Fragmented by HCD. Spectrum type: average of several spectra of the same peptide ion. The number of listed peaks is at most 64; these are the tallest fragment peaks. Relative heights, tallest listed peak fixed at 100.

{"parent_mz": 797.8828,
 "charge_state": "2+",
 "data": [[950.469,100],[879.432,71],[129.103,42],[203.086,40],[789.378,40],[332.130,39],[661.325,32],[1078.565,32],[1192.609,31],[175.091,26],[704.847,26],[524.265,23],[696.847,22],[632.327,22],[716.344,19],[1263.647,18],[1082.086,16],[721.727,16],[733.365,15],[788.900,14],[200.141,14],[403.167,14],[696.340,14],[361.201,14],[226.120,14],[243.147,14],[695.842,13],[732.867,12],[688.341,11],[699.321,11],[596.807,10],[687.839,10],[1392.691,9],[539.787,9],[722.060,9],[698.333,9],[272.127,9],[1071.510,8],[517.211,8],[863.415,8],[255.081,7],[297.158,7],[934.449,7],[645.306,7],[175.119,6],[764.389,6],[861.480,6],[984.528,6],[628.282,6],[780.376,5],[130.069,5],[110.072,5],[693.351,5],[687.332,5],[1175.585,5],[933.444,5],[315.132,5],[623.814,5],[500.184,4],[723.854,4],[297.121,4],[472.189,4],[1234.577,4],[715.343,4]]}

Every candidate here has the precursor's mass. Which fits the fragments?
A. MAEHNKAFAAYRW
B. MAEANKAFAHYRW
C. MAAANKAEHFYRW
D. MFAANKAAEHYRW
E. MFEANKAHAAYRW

MAEANKAFAHYRW, choice B.

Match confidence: firm
Marked peaks:
* 950.469 = y7
* 879.432 = y6
* 203.086 = b2
* 789.378 = precursor-17^2+
* 332.130 = b3
* 661.325 = y4
* 1078.565 = y8
* 1192.609 = y9
* 175.091 = a2
* 524.265 = y3
* 696.847 = y11^2+
* 632.327 = y10^2+
* 716.344 = b7
* 1263.647 = y10
* 200.141 = internal KA
* 403.167 = b4
* 696.340 = b12^2+ iso1
* 361.201 = y2
* 243.147 = internal NK
* 695.842 = b12^2+
* 688.341 = y11-17^2+
* 699.321 = b7-17
* 596.807 = y9^2+
* 687.839 = y11-18^2+
* 1392.691 = y11
* 539.787 = y8^2+
* 698.333 = b7-18
* 272.127 = internal AEA
* 1071.510 = b10
* 517.211 = b5
* 863.415 = b8
* 934.449 = b9
* 645.306 = b6
* 628.282 = b6-17
* 110.072 = imm(H)
* 687.332 = b12-17^2+
* 1175.585 = y9-17
* 933.444 = y7-17
* 315.132 = internal EAN
* 623.814 = y10-17^2+
* 500.184 = b5-17
* 723.854 = y12-17^2+
* 297.121 = internal EAN-18
* 1234.577 = b11